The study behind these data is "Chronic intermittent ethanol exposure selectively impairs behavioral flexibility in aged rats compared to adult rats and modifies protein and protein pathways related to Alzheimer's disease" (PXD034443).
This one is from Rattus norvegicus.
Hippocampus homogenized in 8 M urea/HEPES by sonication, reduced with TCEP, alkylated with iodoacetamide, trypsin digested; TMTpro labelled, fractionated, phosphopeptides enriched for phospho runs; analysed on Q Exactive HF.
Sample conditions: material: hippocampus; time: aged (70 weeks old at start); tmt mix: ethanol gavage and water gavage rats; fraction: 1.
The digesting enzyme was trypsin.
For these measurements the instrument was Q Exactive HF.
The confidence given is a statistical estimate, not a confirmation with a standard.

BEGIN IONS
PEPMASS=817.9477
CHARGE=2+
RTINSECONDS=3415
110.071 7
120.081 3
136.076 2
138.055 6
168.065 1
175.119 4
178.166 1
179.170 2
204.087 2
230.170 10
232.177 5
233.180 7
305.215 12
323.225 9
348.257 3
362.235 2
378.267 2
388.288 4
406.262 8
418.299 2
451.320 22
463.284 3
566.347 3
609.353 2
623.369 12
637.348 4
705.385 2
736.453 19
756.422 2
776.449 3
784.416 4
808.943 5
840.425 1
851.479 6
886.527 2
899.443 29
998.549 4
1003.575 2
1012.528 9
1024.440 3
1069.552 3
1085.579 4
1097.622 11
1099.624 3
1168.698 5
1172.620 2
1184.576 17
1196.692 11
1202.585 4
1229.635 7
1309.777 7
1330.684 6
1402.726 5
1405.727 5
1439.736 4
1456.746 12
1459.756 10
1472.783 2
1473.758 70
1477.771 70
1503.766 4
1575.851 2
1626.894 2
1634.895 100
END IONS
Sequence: (tmtpro)-TGSSFDLGDK(tmtpro)
How sure: 0.99
Competing matches: n/a
PTMs: a TMTpro tag on the N-terminus and a TMTpro tag on K10
Theoretical neutral mass: 1633.8808 Da
Precursor mass error: +0.0 ppm
Explained intensity: 47%
Observed mass: 1633.881 Da
Residues the ladder does not order: none
Interpreted peaks: imm(F) at 120.081 | tag ion at 305.215 | a1 at 378.267 | b1 at 406.262 | y1 at 451.320 | b2 at 463.284 | y2 at 566.347 | a4 at 609.353 | y3 at 623.369 | b4 at 637.348 | y4 at 736.453 | a5 at 756.422 | b5 at 784.416 | precursor-H2O++ at 808.943 | y5 at 851.479 | b6 at 899.443 | y6 at 998.549 | b7 at 1012.528 | b8 at 1069.552 | y7 at 1085.579 | y8 at 1172.620 | b9 at 1184.576 | y9 at 1229.635 | precursor at 1634.895